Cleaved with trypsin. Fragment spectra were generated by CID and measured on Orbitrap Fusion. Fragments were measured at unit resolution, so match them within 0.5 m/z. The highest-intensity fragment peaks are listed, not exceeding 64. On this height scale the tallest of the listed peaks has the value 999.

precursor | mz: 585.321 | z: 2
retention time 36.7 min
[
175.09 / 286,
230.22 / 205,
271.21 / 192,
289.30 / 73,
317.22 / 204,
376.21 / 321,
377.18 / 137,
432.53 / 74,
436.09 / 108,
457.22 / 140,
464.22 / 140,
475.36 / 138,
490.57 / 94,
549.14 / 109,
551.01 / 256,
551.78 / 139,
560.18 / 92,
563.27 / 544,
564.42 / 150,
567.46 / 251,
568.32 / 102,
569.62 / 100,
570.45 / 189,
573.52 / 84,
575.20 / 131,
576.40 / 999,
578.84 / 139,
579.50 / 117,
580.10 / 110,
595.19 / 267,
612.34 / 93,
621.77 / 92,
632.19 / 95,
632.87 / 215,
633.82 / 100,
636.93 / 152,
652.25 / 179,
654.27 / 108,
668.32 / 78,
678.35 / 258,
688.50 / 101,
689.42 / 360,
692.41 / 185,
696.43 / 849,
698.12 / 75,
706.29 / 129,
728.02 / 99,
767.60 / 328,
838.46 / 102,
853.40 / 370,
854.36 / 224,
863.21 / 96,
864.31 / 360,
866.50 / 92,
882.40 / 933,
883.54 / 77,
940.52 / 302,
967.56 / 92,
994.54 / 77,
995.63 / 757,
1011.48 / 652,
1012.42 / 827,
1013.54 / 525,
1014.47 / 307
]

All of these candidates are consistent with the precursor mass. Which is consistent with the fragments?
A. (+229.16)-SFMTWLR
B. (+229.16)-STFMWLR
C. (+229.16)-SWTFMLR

A
b and y ions matched in the spectrum: 10 for A, 7 for B and 5 for C.

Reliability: 0.99
Interpreted peaks: 175.09: y(1), 271.21: y(2)-NH3, 289.30: a(1), 317.22: b(1), 457.22: y(3)-NH3, 464.22: b(2), 567.46: a(3), 575.20: y(4), 576.40: precursor-H2O++, 595.19: b(3), 668.32: a(4), 678.35: b(4)-H2O, 696.43: b(4), 706.29: y(5), 853.40: y(6), 854.36: y(6) isotope, 864.31: b(5)-H2O, 882.40: b(5), 883.54: b(5) isotope, 995.63: b(6)